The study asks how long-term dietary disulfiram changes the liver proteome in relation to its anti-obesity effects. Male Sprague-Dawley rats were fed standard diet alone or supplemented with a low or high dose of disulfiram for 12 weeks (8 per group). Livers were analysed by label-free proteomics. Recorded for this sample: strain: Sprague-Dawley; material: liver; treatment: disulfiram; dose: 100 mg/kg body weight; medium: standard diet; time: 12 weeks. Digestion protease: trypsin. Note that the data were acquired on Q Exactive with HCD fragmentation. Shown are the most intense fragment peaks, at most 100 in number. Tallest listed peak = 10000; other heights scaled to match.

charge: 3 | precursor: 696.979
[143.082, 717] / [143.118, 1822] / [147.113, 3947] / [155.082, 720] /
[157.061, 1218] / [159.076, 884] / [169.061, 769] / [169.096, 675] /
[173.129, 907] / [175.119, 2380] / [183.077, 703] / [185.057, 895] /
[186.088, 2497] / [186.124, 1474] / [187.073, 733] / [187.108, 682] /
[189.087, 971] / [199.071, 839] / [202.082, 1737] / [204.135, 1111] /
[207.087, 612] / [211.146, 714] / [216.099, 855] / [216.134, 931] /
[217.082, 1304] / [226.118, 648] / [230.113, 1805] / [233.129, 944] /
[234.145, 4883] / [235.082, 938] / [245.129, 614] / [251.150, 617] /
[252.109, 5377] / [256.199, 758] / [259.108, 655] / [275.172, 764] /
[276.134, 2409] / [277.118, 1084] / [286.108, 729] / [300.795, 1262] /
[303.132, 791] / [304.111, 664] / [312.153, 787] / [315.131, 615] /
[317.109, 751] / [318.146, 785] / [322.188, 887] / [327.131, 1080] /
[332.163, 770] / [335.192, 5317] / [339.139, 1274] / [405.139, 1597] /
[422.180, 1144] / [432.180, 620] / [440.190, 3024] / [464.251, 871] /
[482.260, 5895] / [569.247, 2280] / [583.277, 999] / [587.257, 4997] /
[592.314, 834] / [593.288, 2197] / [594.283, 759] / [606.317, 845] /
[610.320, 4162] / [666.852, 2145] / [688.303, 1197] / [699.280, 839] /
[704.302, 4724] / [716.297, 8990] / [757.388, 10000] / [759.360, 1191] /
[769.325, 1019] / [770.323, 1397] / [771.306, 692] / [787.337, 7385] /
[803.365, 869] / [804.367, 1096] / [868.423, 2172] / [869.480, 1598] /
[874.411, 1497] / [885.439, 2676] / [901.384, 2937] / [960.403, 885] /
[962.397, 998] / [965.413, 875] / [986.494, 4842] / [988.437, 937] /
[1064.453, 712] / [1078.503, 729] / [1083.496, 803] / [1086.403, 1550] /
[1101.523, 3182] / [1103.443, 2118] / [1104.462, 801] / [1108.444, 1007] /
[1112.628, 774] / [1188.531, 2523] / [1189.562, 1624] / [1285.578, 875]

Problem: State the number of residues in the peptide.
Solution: Peptide length = 18 residues.

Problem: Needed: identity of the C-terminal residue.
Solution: Lysine (K).

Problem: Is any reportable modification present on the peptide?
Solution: No, there is none to report.

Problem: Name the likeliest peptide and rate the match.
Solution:
  HNSTFEANSDTQFQFTSK (prob. 99%)

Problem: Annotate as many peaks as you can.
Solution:
147.113: y1
234.145: y2
335.192: y3
482.260: y4
610.320: y5
757.388: y6
885.439: y7
986.494: y8
1101.523: y9
252.109: b2
339.139: b3
440.190: b4
587.257: b5
716.297: b6
787.337: b7
901.384: b8
1103.443: b10
216.134: y2-H2O
464.251: y4-H2O
592.314: y5-H2O
593.288: y5-NH3
868.423: y7-NH3
1285.578: y11-NH3
235.082: b2-NH3
422.180: b4-H2O
569.247: b5-H2O
769.325: b7-H2O
1086.403: b10-NH3
688.303: a6
186.088: int. AN
189.087: int. ST
199.071: int. DT-H2O
202.082: int. NS
217.082: int. DT
230.113: int. TQ
259.108: int. FE-H2O
276.134: int. QF
277.118: int. FE
303.132: int. NST
304.111: int. SDT
315.131: int. EAN
317.109: int. NSD

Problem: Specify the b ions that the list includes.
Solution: b2, b3, b4, b5, b6, b7, b8 and b10.

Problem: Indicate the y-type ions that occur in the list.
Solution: y1, y2, y3, y4, y5, y6, y7, y8 and y9.

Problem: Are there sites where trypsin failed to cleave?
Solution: Missed sites: 0.